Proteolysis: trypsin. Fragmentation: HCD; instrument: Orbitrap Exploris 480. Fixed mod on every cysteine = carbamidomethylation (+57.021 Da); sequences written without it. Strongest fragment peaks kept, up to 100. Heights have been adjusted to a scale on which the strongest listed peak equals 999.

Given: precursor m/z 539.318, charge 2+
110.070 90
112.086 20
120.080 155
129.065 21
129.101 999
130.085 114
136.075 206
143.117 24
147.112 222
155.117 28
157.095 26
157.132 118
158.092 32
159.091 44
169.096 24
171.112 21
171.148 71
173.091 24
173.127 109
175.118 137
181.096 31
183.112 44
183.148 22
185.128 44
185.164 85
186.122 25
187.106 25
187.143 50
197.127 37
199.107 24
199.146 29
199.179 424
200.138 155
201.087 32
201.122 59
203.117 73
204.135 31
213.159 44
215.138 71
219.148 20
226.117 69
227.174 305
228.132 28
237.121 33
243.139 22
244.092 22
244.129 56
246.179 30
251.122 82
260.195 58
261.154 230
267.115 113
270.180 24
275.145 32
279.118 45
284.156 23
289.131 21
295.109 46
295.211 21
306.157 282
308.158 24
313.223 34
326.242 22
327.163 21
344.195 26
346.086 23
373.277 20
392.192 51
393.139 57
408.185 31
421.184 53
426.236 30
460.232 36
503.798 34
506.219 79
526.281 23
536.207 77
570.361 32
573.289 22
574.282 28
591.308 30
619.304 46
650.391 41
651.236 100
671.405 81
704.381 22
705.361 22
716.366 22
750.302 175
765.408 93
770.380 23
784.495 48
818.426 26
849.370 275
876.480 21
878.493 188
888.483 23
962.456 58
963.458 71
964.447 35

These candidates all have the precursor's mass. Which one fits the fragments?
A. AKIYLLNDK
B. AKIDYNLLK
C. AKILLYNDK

Which one? B, AKIDYNLLK. For the b and y ions, the match counts are 6 for A, 12 for B and 6 for C.

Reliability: firm, 99%
Identified fragments:
mz,ion
129.10,y1-18
130.09,y1-17
136.08,Y immonium
147.11,y1
183.11,b2-17
200.14,b2
260.20,y2
295.21,b3-18
313.22,b3
373.28,y3
503.80,y8(2+)
573.29,b5-18
574.28,b5-17
591.31,b5
650.39,y5
705.36,b6
765.41,y6
818.43,b7
878.49,y7